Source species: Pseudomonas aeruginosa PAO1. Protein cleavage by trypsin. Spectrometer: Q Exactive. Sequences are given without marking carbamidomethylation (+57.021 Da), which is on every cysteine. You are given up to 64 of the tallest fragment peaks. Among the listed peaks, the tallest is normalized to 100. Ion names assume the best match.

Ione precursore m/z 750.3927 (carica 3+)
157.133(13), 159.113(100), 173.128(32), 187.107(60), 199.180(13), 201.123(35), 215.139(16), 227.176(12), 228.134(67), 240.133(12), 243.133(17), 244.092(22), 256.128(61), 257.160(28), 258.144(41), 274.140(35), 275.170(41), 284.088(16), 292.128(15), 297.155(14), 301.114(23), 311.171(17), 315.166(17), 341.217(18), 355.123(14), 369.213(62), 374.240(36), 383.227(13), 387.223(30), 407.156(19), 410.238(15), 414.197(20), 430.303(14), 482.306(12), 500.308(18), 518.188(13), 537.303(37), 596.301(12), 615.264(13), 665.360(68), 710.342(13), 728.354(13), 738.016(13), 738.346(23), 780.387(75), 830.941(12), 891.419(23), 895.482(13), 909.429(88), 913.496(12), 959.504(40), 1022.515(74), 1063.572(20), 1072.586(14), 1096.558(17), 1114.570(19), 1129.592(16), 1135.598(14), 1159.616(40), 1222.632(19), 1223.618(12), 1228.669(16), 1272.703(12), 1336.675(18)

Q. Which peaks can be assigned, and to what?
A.
m/z 159.113: a2
m/z 173.128: int. SL-CO
m/z 187.107: b2
m/z 199.180: int. LL-CO
m/z 201.123: int. SL
m/z 215.139: int. LE-CO
m/z 227.176: int. LL
m/z 228.134: int. LN
m/z 243.133: int. LE
m/z 244.092: int. DQ
m/z 256.128: b3-H2O
m/z 257.160: y2-H2O
m/z 258.144: y2-NH3
m/z 274.140: b3
m/z 275.170: y2
m/z 292.128: int. GAY
m/z 297.155: int. LNS-H2O
m/z 301.114: int. GDQ
m/z 315.166: int. LNS
m/z 369.213: b4-H2O
m/z 374.240: y3
m/z 387.223: b4
m/z 407.156: int. DGAY
m/z 414.197: int. LGDQ
m/z 500.308: b5
m/z 537.303: y4
m/z 665.360: y6
m/z 780.387: y7
m/z 891.419: y8-H2O
m/z 895.482: b9-H2O
m/z 909.429: y8
m/z 913.496: b9
m/z 1022.515: y9
m/z 1096.558: b11-H2O
m/z 1114.570: b11
m/z 1135.598: y10
m/z 1222.632: y11
m/z 1336.675: y12

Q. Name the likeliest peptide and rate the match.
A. SVSLLGDQLNSLLEDGAYVQK (prob. 99%)

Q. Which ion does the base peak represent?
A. m/z 159.113 is assigned as a2, that is, the first 2 residues (SV), charge 1+, minus CO.

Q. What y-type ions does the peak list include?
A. y2, y3, y4, y6, y7, y8, y9, y10, y11 and y12.

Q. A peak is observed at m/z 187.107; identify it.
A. The identity of the m/z 187.107 peak is b2: the first 2 residues (SV), charge 1+.